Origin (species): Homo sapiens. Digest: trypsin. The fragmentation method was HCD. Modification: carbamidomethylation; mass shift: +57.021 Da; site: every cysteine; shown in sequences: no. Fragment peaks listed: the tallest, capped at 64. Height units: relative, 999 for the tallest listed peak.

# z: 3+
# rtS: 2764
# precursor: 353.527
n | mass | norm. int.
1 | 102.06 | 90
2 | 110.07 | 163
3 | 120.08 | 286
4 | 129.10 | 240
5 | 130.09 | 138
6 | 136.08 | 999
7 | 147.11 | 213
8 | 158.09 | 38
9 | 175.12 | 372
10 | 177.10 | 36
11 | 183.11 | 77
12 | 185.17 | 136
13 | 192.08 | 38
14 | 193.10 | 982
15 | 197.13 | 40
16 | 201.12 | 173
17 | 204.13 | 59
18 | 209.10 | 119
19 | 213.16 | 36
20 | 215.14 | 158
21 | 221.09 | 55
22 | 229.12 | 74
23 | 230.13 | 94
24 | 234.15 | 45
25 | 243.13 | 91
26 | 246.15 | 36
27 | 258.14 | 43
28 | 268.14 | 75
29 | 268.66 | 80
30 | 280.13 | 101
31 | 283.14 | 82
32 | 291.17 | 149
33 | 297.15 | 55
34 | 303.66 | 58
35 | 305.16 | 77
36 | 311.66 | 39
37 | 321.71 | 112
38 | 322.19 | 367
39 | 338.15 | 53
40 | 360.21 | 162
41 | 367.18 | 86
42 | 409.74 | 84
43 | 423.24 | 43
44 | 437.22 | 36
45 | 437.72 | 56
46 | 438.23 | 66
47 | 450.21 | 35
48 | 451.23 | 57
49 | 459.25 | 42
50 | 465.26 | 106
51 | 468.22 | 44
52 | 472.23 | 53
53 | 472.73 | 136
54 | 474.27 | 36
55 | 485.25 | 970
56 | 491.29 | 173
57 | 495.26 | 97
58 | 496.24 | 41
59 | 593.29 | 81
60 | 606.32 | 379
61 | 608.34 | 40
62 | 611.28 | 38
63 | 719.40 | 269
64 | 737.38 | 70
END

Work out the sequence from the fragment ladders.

The neutral mass of the precursor (m/z 353.527, 3+) is 1057.559 Da.

Series: y; read from: C-terminus; start: water plus a proton (19.018):
y1 147.11: +128.09 = K
y2 234.15: +87.04 = S
y3 291.17: +57.02 = G
y4 438.23: +147.06 = F
y5 495.26: +57.03 = G
y6 608.34: +113.08 = L/I
y7 737.38: +129.04 = E
Taking the last y ion from MH+ leaves 321.19 = unidentified residues

b fragments, read from the N-terminus, starting with one proton (1.007):
b 322.19: +321.18 = unidentified residues
b 451.23: +129.04 = E

That gives <gap 321.18>ELGFGSK; these steps do not settle the rest. Read L as L or I.

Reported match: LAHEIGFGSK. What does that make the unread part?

- LAH: calculated 321.180, observed 321.18
The whole peptide comes to 1057.556 Da, against 1057.559 measured.

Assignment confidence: 0.99
Peak labels: [(322.19, "b3"), (120.08, "imm F"), (129.10, "y1-H2O"), (147.11, "y1"), (110.07, "imm H"), (291.17, "y3"), (130.09, "y1-NH3"), (495.26, "y5"), (102.06, "imm E"), (737.38, "y7"), (438.23, "y4"), (451.23, "b4"), (437.72, "y8++"), (234.15, "y2"), (423.24, "a4"), (608.34, "y6")]